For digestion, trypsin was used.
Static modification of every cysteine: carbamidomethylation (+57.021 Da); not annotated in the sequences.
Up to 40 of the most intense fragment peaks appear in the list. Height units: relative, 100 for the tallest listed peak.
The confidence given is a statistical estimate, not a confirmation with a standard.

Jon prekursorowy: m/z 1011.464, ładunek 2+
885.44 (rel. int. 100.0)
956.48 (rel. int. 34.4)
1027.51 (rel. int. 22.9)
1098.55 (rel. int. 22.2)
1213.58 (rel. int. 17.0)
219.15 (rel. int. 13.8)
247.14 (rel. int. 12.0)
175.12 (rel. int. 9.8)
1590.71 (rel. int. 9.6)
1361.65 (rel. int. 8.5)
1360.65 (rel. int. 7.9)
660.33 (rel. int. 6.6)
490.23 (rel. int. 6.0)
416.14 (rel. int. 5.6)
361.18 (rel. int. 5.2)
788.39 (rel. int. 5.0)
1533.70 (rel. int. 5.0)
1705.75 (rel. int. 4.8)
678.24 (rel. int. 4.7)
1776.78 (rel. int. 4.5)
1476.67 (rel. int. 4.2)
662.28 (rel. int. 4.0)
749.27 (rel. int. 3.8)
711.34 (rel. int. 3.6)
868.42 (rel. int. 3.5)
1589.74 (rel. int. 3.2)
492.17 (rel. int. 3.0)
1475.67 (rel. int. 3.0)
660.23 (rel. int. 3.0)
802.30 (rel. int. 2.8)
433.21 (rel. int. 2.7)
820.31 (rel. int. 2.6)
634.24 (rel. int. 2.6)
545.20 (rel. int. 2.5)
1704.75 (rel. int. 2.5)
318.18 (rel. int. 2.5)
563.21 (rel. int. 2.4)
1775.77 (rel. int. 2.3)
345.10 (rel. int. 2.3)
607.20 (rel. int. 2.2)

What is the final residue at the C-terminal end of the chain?
Arginine, i.e. R.

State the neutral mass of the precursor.
The expression (m/z − 1.00728) × 2 evaluates to 2020.913 Da.

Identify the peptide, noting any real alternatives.
FVADGGDFDAAAPGAGIEADR
Probability: 0.99

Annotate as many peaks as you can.
  175.12 y1
  361.18 y3
  660.33 y6
  788.39 y8
  885.44 y9
  956.48 y10
  1027.51 y11
  1098.55 y12
  1213.58 y13
  1360.65 y14
  1475.67 y15
  1589.74 y17
  1704.75 y18
  1775.77 y19
  247.14 b2
  318.18 b3
  433.21 b4
  490.23 b5
  662.28 b7
  868.42 y9-NH3
  219.15 a2
  345.10 int(DGGD)
  1361.65 y14 isotope
  1476.67 y15 isotope
  1705.75 y18 isotope
  1776.78 y19 isotope

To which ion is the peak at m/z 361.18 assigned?
m/z 361.18 represents y3, namely the last 3 residues (ADR), charge 1+.

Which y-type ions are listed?
y1, y3, y6, y8, y9, y10, y11, y12, y13, y14, y15, y17, y18 and y19.